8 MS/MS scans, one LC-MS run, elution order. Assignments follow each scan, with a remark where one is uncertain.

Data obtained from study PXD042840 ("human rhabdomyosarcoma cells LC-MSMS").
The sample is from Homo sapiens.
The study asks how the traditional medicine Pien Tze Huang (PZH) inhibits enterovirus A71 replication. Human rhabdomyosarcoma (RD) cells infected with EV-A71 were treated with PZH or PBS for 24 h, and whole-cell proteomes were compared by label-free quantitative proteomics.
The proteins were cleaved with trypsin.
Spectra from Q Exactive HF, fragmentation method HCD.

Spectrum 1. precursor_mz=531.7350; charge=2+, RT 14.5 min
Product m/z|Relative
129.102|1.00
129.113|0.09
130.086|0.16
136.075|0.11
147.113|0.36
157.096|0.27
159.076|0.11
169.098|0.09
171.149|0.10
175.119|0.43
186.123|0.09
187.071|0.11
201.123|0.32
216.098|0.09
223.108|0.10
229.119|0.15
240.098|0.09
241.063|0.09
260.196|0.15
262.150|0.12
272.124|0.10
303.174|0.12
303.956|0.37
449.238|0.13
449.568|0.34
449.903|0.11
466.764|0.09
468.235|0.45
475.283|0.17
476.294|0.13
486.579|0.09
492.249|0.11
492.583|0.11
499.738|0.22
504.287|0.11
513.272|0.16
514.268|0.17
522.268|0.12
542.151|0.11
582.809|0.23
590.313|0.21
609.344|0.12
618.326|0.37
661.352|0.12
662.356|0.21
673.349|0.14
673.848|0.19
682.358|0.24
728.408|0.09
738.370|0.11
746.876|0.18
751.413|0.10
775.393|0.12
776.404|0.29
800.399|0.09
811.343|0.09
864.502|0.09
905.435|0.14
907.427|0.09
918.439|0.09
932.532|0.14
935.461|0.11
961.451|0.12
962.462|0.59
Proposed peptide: C(pyrocam)PDGEVM(ox)KK, 0.30; alternatively anything else, 0.70
Assigned peaks: y1 147.113, b2 241.063, b5 542.151, y1-H2O 129.102, y1-NH3 130.086, y4-NH3 504.287, p-CH4SO 2+ 499.738

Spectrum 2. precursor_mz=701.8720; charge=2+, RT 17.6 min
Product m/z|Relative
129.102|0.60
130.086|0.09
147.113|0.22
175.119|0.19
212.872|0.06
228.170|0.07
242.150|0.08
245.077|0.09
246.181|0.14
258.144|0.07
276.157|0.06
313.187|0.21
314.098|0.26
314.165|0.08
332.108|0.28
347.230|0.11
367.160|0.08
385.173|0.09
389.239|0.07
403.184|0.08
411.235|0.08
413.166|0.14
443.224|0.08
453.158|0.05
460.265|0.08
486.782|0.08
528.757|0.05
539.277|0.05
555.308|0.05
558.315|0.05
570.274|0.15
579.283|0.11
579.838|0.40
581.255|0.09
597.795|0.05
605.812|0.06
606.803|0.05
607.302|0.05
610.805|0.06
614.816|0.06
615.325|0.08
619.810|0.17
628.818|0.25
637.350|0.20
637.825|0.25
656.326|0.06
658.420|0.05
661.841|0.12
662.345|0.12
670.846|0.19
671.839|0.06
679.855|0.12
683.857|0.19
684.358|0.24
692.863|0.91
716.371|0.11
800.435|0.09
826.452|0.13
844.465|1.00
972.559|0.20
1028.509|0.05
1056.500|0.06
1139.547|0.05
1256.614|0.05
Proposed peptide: unknown

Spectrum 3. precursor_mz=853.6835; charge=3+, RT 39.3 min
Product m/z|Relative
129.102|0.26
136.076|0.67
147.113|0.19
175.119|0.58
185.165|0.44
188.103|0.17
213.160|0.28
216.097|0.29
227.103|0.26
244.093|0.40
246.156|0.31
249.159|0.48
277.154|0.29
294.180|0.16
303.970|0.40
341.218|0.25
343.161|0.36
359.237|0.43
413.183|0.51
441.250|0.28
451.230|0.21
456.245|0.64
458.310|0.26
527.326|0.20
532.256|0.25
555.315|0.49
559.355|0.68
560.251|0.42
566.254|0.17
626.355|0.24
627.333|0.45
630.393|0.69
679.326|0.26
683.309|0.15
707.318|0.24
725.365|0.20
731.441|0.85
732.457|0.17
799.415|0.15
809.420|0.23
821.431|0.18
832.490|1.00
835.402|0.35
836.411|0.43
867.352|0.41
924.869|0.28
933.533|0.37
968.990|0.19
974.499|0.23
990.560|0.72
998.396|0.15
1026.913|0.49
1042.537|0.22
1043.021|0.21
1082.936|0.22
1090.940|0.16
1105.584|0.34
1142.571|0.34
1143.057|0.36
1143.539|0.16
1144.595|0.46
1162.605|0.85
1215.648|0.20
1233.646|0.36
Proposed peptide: NTYQGFN(deam)GMDRDYGPGSYGGMDR, 0.90
Mods: deamidation on N7
Chemical formula: C107H151N31O39S2
Share of listed intensity explained: 14%
Source protein: DBIRD complex subunit ZNF326 (ZNF326, Q5BKZ1)
Assigned peaks: y1 175.119, y16 2+ 867.352, y17 2+ 924.869, y18 2+ 998.396, y19 2+ 1026.913, y20 2+ 1090.940, b2 216.097, a2 188.103, immonium Y 136.076

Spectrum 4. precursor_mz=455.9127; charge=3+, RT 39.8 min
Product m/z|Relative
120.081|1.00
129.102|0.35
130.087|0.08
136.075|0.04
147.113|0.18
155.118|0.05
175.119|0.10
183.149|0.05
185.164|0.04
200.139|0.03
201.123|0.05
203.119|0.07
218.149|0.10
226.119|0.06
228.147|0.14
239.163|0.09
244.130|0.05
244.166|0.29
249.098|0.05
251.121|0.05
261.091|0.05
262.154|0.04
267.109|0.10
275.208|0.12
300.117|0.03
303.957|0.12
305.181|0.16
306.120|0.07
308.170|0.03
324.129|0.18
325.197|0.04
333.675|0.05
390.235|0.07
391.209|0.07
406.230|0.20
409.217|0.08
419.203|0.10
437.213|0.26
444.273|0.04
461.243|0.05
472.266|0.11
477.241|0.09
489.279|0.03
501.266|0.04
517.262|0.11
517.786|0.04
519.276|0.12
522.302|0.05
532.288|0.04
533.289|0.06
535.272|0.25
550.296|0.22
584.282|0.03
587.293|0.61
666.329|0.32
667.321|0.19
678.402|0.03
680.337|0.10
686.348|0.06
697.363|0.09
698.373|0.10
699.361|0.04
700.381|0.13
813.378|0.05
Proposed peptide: RAPFDLFEN(deam)KK, 0.99
Mods: deamidation on N9
Chemical formula: C63H96N16O18
Share of listed intensity explained: 41%
Assigned peaks: y1 147.113, y2 275.208, y3 390.235, y4 519.276, y5 2+ 333.675, b2 228.147, b3 325.197, b4 472.266, b5 587.293, b6 700.381, y1-H2O 129.102, y1-NH3 130.087, y4-H2O 501.266, b3-NH3 308.170, a4 444.273, immonium F 120.081

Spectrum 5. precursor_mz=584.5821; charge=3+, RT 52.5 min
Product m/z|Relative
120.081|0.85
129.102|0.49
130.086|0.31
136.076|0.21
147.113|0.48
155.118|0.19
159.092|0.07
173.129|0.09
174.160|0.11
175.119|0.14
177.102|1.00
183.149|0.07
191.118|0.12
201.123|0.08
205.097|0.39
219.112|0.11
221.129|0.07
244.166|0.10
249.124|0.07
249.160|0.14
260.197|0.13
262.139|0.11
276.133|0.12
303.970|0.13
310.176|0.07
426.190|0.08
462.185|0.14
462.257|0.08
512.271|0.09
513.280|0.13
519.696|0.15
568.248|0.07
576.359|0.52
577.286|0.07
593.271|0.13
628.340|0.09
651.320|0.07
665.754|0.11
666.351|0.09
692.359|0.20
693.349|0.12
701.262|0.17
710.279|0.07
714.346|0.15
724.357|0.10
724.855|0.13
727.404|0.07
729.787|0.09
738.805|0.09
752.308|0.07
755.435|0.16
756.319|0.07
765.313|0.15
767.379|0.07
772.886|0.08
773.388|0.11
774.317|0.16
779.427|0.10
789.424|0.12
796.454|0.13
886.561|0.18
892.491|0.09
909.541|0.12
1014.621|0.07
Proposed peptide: GFAFVTFDDHDTVDK, carrying a calcium ion in place of two protons (+37.947 Da) at an undetermined site, 0.90
Source protein: Heterogeneous nuclear ribonucleoprotein A3 (HNRNPA3, P51991)
Assigned peaks: y1 147.113, y2 262.139, y4 462.257, y5 577.286, y6 714.346, y12 2+ 738.805, y13 2+ 774.317, b2 205.097, b3 276.133, y1-H2O 129.102, y1-NH3 130.086, y12-H2O 2+ 729.787, y13-H2O 2+ 765.313, a2 177.102, immonium F 120.081

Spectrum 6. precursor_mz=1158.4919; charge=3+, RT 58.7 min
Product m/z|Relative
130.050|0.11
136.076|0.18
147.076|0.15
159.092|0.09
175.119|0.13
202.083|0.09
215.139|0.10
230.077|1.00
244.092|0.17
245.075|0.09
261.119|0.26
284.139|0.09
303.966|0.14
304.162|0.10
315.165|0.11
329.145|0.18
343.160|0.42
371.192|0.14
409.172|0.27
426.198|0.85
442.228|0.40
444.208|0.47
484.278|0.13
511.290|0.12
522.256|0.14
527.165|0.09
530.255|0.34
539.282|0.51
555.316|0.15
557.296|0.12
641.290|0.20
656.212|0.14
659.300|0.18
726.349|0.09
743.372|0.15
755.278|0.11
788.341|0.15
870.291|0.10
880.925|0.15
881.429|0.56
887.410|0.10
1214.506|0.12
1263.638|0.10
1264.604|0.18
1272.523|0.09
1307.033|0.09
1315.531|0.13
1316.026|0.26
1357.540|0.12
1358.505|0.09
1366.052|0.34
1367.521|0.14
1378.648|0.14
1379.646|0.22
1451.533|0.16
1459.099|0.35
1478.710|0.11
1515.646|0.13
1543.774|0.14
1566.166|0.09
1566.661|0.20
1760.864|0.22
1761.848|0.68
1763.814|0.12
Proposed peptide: DNLTLWTSDMQGDGEEQNKEALQDVEDENQ plus a sodium ion in place of a proton (+21.982 Da), site not determined, 0.40; alternatively anything else, 0.60
Assigned peaks: y1 147.076, y2 261.119, y4 527.165, y5 656.212, y6 755.278, y21 2+ 1214.506, y23 2+ 1315.531, y24 2+ 1366.052, y25 2+ 1459.099, y26 2+ 1515.646, y27 2+ 1566.166, b2 230.077, b3 343.160, b4 444.208, b5 557.296, b6 743.372, y1-NH3 130.050, y2-NH3 244.092, y23-NH3 2+ 1307.033, y24-NH3 2+ 1357.540, b4-H2O 426.198, b5-H2O 539.282, b6-NH3 726.349, a2 202.083, a3 315.165, int. LT 215.139, int. EALQ 442.228, immonium W 159.092, y23 2+ isotope 1316.026, y27 2+ isotope 1566.661

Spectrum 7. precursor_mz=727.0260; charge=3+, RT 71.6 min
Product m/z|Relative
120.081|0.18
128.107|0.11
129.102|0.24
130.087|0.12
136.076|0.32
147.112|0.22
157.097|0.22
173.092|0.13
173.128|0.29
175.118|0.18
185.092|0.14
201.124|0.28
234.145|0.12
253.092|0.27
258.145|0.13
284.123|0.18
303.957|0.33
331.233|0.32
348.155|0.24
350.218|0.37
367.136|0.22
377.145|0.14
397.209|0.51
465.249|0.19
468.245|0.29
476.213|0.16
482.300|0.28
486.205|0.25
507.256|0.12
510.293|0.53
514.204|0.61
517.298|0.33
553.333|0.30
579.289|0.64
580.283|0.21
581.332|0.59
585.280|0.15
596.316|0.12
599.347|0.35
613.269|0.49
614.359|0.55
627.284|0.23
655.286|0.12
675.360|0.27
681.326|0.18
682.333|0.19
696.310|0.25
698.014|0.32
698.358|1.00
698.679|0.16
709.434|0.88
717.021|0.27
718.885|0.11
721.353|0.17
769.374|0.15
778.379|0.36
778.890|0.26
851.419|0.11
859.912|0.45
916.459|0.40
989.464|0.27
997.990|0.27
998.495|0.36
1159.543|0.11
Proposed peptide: SPYLYPLYGLGELPQGFAR with a calcium ion in place of two protons (+37.947 Da); the site is not settled, 0.40; alternatively anything else, 0.60
Assigned peaks: y1 175.118, y6 675.360, y14 2+ 778.379, y15 2+ 859.912, y16 2+ 916.459, y17 2+ 997.990, y18 3+ 698.014, b2 185.092, b3 348.155, b6 721.353, y14-H2O 2+ 769.374, y17-NH3 2+ 989.464, a2 157.097, immonium F 120.081, immonium Y 136.076, y17 2+ isotope 998.495

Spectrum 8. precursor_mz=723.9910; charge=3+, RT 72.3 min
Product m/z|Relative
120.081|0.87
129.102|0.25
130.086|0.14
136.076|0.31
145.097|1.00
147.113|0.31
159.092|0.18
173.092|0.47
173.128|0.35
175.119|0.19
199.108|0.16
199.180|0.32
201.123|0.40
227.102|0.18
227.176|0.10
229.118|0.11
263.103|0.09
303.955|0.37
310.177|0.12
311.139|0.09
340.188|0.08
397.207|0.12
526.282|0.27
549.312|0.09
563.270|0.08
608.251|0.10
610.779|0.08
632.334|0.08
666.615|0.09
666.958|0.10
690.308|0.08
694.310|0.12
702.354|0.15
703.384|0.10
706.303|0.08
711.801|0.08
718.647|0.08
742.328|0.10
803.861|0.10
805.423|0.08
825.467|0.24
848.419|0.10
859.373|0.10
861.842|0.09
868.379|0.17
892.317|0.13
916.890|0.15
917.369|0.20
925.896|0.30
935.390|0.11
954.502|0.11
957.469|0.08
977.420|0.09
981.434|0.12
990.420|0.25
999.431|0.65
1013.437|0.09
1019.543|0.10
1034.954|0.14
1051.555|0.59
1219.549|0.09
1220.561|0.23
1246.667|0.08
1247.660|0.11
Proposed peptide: TAFDEAIAELDTLSEESYK with a potassium ion in place of a proton (+37.956 Da) (unlocalised), 0.90
Source protein: 14-3-3 protein zeta/delta (YWHAZ, P63104)
Assigned peaks: y1 147.113, y2 310.177, y3 397.207, y3 2+ 199.108, y6 742.328, y12 2+ 711.801, y14 2+ 803.861, y15 2+ 868.379, y16 2+ 925.896, y17 2+ 999.431, y18 2+ 1034.954, y18 3+ 690.308, b2 173.092, y1-H2O 129.102, y1-NH3 130.086, y15-H2O 2+ 859.373, y16-H2O 2+ 916.890, y17-H2O 2+ 990.420, a2 145.097, int. LS-CO 173.128, int. LS 201.123, int. LD 229.118, int. FD 263.103, immonium F 120.081, immonium Y 136.076